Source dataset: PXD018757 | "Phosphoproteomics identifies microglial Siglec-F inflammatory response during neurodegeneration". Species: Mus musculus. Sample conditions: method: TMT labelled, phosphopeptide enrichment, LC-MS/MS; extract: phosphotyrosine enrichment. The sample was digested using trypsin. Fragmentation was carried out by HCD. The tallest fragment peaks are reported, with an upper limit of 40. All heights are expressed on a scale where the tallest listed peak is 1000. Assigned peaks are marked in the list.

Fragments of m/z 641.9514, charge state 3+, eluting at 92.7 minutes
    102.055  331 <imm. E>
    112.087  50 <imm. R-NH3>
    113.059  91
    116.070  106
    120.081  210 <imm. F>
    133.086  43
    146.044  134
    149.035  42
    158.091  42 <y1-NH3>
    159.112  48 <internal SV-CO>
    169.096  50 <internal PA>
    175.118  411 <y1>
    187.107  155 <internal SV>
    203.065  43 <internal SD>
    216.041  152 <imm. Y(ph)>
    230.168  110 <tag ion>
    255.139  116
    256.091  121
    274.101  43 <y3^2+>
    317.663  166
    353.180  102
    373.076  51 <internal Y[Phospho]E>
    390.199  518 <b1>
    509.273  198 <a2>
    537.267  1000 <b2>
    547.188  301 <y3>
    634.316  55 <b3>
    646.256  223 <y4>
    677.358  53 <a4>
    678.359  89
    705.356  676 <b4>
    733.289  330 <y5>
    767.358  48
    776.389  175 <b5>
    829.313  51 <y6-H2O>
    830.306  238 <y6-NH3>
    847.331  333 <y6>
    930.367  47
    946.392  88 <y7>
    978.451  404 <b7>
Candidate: [TMT6plex]-C[Carbamidomethyl]FPAASDVNSVY[Phospho]ER
ID confidence: 99%
Also possible: nothing close
Modifications: a TMT 6/10/11-plex tag on the N-terminus, carbamidomethylation on C1 and phosphorylation on Y12
Monoisotopic mass: 1922.8437 Da
Mass error: -5.9 ppm
Cleavages seen: 11 of 13
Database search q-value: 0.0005
Protein match: SH3 and multiple ankyrin repeat domains protein 2 (Shank2, Q80Z38)
Protein's organism: Mus musculus
Measured neutral mass: 1922.832 Da